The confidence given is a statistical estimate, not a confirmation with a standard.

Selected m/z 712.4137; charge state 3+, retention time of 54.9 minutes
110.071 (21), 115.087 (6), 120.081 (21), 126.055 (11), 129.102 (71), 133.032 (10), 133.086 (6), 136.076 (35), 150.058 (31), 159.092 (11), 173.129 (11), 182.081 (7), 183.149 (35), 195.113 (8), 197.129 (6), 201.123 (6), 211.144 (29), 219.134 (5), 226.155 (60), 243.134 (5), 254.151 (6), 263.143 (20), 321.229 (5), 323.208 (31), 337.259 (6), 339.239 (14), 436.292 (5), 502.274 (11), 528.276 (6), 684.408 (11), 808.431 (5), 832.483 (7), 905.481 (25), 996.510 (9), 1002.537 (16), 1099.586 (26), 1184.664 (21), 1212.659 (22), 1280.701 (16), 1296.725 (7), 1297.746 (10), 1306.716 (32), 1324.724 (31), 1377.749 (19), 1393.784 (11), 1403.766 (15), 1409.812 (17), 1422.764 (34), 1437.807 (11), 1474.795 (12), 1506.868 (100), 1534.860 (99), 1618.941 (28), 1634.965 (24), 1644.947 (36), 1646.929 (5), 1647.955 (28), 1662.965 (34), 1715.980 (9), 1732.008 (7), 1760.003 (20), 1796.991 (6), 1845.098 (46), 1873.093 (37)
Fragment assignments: {"y1": 150.058, "y2": 263.143, "y12": 1377.749, "y13": 1474.795, "y16": 1796.991, "b2": 211.144, "b3": 339.239, "b4": 436.292, "b15": 1662.965, "b16": 1760.003, "b17": 1873.093, "b3-H2O": 321.229, "b15-H2O": 1644.947, "a2": 183.149, "a15": 1634.965, "a16": 1732.008, "a17": 1845.098, "internal-PKP": 323.208}
Proposed sequence: LPKPPKPVSKMRMATPLLM [firm, 99%]
Mods: none; Monoisotopic mass: 2134.2193 Da; Cleavages seen: 9 of 18; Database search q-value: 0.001; Protein's organism: Homo sapiens; Stretches of unproven order: L1-P2, P5-K6, V8-T15

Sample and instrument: Material from Homo sapiens was analysed. The sample: material: lung tumor tissue; clinical group: non-small cell lung carcinoma; extract: MHC class I immunoprecipitation (W6/32), eluted peptides. The peptides were measured without protease digestion. Data acquired on orbitrap.